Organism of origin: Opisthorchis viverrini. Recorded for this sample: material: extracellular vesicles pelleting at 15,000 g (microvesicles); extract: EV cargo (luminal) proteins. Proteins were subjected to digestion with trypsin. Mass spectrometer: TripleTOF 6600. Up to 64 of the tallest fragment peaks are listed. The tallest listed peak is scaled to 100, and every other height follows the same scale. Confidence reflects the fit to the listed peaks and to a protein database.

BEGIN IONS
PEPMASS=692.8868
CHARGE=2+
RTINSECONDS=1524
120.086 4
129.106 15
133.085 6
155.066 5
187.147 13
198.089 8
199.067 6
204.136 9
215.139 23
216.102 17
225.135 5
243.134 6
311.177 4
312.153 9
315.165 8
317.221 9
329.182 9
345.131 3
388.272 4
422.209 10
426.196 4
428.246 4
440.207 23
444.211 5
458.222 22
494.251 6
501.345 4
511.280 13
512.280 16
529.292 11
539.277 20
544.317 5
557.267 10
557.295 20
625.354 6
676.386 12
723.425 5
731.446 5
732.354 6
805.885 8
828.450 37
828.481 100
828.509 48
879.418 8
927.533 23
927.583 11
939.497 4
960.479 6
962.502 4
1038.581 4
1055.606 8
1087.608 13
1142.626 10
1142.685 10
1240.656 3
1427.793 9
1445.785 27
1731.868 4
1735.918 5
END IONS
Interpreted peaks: 204.136 [y2], 317.221 [y3], 501.345 [y5], 828.481 [y8], 927.533 [y9], 1055.606 [y10], 1142.626 [y11], 243.134 [b2], 458.222 [b4], 557.295 [b5], 1038.581 [y10-17], 312.153 [b3-18], 440.207 [b4-18], 539.277 [b5-18], 215.139 [a2], 315.165 [int. SQV], 329.182 [int. LSQ], 625.354 [int. PTEIAI]
ID: ELSQVPTEIAIGK, 99%
Mods: none; Molecular formula: C61H105N15O21; Mass error: -1.4 ppm; Intensity explained: 44%; Backbone bonds with an ion: 7 of 12; Observed mass: 1383.759 Da; Stretches of unproven order: E1-L2, P6-E8, I9-A10, G12-K13